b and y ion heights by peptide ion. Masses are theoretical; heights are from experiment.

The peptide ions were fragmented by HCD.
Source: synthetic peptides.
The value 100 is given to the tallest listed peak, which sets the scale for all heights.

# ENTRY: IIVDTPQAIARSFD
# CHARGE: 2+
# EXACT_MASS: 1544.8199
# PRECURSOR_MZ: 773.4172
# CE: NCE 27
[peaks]
{227.1754, 84} b2|{281.1132, 3} y2|
{326.2438, 13} b3|{368.1452, 1} y3|
{441.2708, 12} b4|{502.7616, 35} y9 2+|
{524.2463, 9} y4|{542.3184, 20} b5|
{553.2855, 10} y10 2+|{595.2834, 28} y5|
{633.3643, 2} b12 2+|{660.3331, 8} y12 2+|
{706.8984, 1} b13 2+|{708.3675, 15} y6|
{716.8752, 3} y13 2+|{767.4298, 1} b7|
{779.4046, 12} y7|{838.4669, 3} b8|
{907.4632, 6} y8|{951.5510, 3} b9|
{1004.5160, 100} y9|{1105.5636, 21} y10|
{1178.6892, 2} b11|{1220.5906, 40} y11|
{1265.7212, 2} b12|{1319.6591, 46} y12|
{1432.7430, 2} y13

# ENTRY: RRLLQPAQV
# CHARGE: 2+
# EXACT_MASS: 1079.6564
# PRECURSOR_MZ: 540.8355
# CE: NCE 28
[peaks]
{118.0863, 3} y1|{246.1448, 23} y2|
{313.2095, 7} b2|{317.1819, 3} y3|
{334.2217, 18} b5 2+|{382.7481, 7} b6 2+|
{414.2347, 51} y4|{418.2667, 46} b7 2+|
{426.2935, 5} b3|{482.2960, 100} b8 2+|
{539.3776, 8} b4|{542.2933, 4} y5|
{667.4362, 26} b5|{835.5261, 13} b7|
{924.5625, 5} y8

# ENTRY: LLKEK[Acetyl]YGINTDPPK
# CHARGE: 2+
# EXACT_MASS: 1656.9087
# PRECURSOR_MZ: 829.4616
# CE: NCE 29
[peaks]
{147.1128, 4} y1|{227.1754, 1} b2|
{244.1656, 13} y2|{341.2183, 100} y3|
{456.2453, 1} y4|{484.3130, 7} b4|
{557.2930, 1} y5|{654.4185, 8} b5|
{671.3359, 5} y6|{716.3776, 18} y12 2+|
{772.9196, 2} y13 2+|{817.4818, 6} b6|
{841.4414, 10} y8|{874.5033, 1} b7|
{987.5873, 4} b8|{1004.5048, 12} y9|
{1101.6302, 1} b9|{1174.6102, 7} y10|
{1303.6528, 8} y11|{1317.7048, 19} b11|
{1414.7577, 1} b12|{1431.7478, 2} y12

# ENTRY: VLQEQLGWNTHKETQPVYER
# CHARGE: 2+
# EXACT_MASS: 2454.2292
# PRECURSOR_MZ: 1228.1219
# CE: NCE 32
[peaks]
{175.1190, 38} y1|{304.1616, 23} y2|
{341.2183, 15} b3|{467.2249, 23} y3|
{470.2609, 23} b4|{598.3195, 23} b5|
{663.3461, 100} y5|{751.3734, 15} y12 2+|
{791.4046, 23} y6|{872.9237, 23} y14 2+|
{892.4523, 46} y7|{929.4658, 15} y15 2+|
{993.4951, 15} y16 2+|{1021.4949, 54} y8|
{1149.5898, 38} y9|{1286.6488, 38} y10|
{1306.6538, 15} b11|{1387.6964, 31} y11|
{1434.7488, 15} b12|{1501.7394, 38} y12|
{1687.8187, 15} y13|{1744.8402, 46} y14|
{1792.8977, 15} b15

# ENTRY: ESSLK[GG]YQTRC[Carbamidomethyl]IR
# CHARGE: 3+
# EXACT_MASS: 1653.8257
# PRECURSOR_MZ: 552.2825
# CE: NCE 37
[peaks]
{175.1190, 15} y1|{217.0819, 3} b2|
{288.2030, 2} y2|{302.6710, 1} y4 2+|
{304.1139, 1} b3|{353.1949, 5} y5 2+|
{417.2242, 15} y6 2+|{448.2337, 6} y3|
{498.7558, 100} y7 2+|{619.8248, 63} y8 2+|
{659.3359, 2} b5|{676.3668, 27} y9 2+|
{705.3824, 1} y5|{719.8828, 43} y10 2+|
{763.3988, 16} y11 2+|{822.3992, 1} b6

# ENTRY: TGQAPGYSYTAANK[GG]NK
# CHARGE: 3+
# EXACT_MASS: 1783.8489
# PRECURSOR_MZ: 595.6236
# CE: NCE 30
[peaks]
{131.0815, 15} y2 2+|{147.1128, 25} y1|
{159.0764, 36} b2|{252.1505, 10} y3 2+|
{261.1557, 30} y2|{287.1350, 100} b3|
{358.1721, 56} b4|{380.2090, 4} y6 2+|
{430.7329, 11} y7 2+|{503.2936, 27} y3|
{512.2463, 12} b6|{555.7805, 9} y9 2+|
{617.3365, 57} y4|{675.3097, 17} b7|
{688.3737, 88} y5|{714.3493, 85} y12 2+|
{749.8679, 27} y13 2+|{759.4108, 85} y6|
{762.3417, 18} b8|{860.4584, 71} y7|
{925.4050, 7} b9|{1023.5218, 28} y8|
{1110.5538, 26} y9

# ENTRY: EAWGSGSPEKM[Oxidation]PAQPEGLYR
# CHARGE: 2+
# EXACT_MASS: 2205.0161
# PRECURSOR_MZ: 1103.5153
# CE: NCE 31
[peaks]
{175.1190, 12} y1|{508.2878, 20} y4|
{675.2733, 8} b7|{734.3832, 92} y6|
{766.3823, 20} y13 2+|{809.8983, 8} y14 2+|
{862.4418, 12} y7|{881.9250, 12} y16 2+|
{901.3687, 8} b9|{910.4358, 12} y17 2+|
{1003.4755, 24} y18 2+|{1029.4636, 8} b10|
{1030.5316, 100} y9|{1038.9940, 12} y19 2+|
{1176.4990, 12} b11|{1177.5670, 20} y10|
{1305.6620, 8} y11|{1531.7573, 20} y13

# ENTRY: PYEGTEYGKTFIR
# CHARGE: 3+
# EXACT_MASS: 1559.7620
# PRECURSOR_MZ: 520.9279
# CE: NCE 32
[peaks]
{175.1190, 26} y1|{261.1234, 35} b2|
{268.6632, 1} y4 2+|{288.2030, 8} y2|
{332.7107, 6} y5 2+|{361.2214, 9} y6 2+|
{390.1660, 14} b3|{435.2714, 24} y3|
{442.7531, 33} y7 2+|{447.1874, 5} b4|
{507.2744, 9} y8 2+|{536.3191, 83} y4|
{548.2351, 5} b5|{557.7982, 16} y9 2+|
{586.3090, 74} y10 2+|{650.8303, 94} y11 2+|
{664.4141, 20} y5|{677.2777, 13} b6|
{721.4355, 89} y6|{732.3619, 100} y12 2+|
{840.3410, 1} b7|{884.4988, 51} y7|
{1013.5414, 20} y8|{1114.5891, 5} y9|
{1171.6106, 26} y10|{1300.6532, 3} y11

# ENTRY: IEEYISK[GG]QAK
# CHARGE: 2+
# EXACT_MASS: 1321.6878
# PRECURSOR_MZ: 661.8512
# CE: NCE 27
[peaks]
{147.1128, 7} y1|{218.1499, 6} y2|
{243.1339, 69} b2|{346.2085, 7} y3|
{372.1765, 33} b3|{394.7349, 4} y6 2+|
{476.2665, 3} y7 2+|{535.2399, 22} b4|
{540.7878, 10} y8 2+|{588.3464, 13} y4|
{605.3091, 16} y9 2+|{648.3239, 5} b5|
{675.3784, 93} y5|{735.3560, 2} b6|
{788.4625, 60} y6|{951.5258, 58} y7|
{1080.5684, 100} y8|{1176.5895, 3} b9|
{1209.6110, 20} y9

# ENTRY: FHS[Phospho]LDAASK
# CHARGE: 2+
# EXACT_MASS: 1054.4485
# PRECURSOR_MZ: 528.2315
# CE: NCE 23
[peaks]
{147.1128, 9} y1|{234.1448, 18} y2|
{285.1346, 83} b2|{305.1819, 7} y3|
{376.2191, 28} y4|{452.1330, 9} b3|
{454.6973, 90} y8 2+|{491.2460, 11} y5|
{604.3301, 21} y6|{680.2440, 29} b5|
{771.3284, 100} y7|{822.3182, 14} b7|
{909.3502, 13} b8

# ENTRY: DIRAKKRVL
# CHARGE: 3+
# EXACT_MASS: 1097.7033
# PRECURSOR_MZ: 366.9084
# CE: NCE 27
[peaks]
{132.1019, 5} y1|{193.1133, 3} b3 2+|
{229.1183, 5} b2|{231.1703, 2} y2|
{258.1868, 9} y4 2+|{322.2343, 3} y5 2+|
{356.7269, 5} b6 2+|{357.7529, 7} y6 2+|
{385.2194, 16} b3|{387.2714, 31} y3|
{434.7774, 10} b7 2+|{435.8034, 100} y7 2+|
{456.2565, 9} b4|{484.3116, 9} b8 2+|
{492.3455, 21} y8 2+|{515.3664, 76} y4|
{584.3515, 17} b5|{643.4614, 5} y5|
{714.4985, 3} y6

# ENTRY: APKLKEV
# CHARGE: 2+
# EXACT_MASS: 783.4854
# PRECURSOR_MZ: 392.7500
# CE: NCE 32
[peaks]
{118.0863, 14} y1|{169.0972, 15} b2|
{247.1288, 4} y2|{297.1921, 9} b3|
{308.7050, 7} y5 2+|{357.2314, 100} y6 2+|
{375.2238, 27} y3|{410.2762, 16} b4|
{488.3079, 25} y4|{538.3712, 4} b5|
{616.4028, 45} y5|{667.4138, 6} b6|
{713.4556, 18} y6